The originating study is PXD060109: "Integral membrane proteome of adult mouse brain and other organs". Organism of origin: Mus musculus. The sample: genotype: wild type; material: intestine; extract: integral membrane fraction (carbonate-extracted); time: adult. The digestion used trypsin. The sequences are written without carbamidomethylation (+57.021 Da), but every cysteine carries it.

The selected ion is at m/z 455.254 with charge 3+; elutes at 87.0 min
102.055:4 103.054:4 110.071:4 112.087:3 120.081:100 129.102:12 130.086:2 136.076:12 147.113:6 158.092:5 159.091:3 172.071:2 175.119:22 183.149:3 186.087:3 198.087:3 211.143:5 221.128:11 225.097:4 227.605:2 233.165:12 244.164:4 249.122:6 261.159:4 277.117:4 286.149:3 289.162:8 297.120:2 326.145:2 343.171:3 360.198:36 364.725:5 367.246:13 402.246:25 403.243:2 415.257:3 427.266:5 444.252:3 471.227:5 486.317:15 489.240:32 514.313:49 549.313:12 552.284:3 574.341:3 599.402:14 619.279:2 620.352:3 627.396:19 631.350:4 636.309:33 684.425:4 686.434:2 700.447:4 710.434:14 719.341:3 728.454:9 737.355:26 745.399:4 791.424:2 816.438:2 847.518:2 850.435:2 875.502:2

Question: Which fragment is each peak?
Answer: 175.119 = y1; 360.198 = y3; 489.240 = y4; 636.309 = y5; 737.355 = y6; 850.435 = y7; 367.246 = b3; 514.313 = b4; 627.396 = b5; 364.725 = b6++; 158.092 = y1-NH3; 286.149 = y2-NH3; 343.171 = y3-NH3; 471.227 = y4-H2O; 619.279 = y5-NH3; 719.341 = y6-H2O; 710.434 = b6-H2O; 486.317 = a4; 599.402 = a5; 183.149 = internal-PI-CO; 186.087 = internal-GQ; 211.143 = internal-PI; 221.128 = internal-TF-CO; 233.165 = internal-IF-CO; 249.122 = internal-TF; 261.159 = internal-IF; 277.117 = internal-FE; 102.055 = imm(E); 112.087 = imm(R-NH3); 120.081 = imm(F)

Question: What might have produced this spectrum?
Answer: RPIFITFEGQR (confidence 99%)

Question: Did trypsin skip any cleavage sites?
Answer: No missed cleavages.

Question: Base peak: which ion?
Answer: m/z 120.081 is due to imm(F), that is, the immonium ion of phenylalanine.